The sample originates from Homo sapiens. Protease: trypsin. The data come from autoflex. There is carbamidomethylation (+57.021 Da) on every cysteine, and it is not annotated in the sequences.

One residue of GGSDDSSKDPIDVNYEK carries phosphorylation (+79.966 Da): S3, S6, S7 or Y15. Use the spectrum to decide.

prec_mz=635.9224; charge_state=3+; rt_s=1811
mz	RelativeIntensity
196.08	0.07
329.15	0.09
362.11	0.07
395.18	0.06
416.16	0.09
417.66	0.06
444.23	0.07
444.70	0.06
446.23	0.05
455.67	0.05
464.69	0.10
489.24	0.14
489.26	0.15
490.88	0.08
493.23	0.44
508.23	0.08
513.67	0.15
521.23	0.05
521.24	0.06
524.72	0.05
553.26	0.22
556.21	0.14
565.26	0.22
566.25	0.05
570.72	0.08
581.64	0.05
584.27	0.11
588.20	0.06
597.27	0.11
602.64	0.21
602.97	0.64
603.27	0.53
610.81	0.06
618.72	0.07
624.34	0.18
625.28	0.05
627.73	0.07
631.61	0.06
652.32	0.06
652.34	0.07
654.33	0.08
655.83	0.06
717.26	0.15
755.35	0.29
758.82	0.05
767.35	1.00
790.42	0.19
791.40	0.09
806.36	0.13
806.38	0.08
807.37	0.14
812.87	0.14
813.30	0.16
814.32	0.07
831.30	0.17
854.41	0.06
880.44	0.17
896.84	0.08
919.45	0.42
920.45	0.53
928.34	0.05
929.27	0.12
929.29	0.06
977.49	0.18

The peptide is GGS[Phospho]DDSSKDPIDVNYEK, with the modification on S3. On the basis of y13++ at 755.35 and y14++ at 812.87, the site that fits is S3, not S6. The assignment to S3 agrees with y11++ at 654.33, y13++ at 755.35 and y14++ at 812.87, while the assignment to S7 does not. It is S3, and not Y15, that fits y4 at 553.26, y13++ at 755.35 and y6 at 767.35.

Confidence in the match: 98%
Peak annotations:
int DVN	329.15
b9-H3PO4++	416.16
b10-H3PO4++	464.69
y8++	489.24
b10++	513.67
b11-H3PO4++	521.23
y4	553.26
b7-H3PO4	588.20
parent-H3PO4+++	603.27
y10++	610.81
b12-H2O++	618.72
b12++	627.73
y5	652.32
y11++	654.33
y13++	755.35
y6	767.35
y14++	812.87
b9-H3PO4	831.30
y7	880.44
b9	929.29
y8	977.49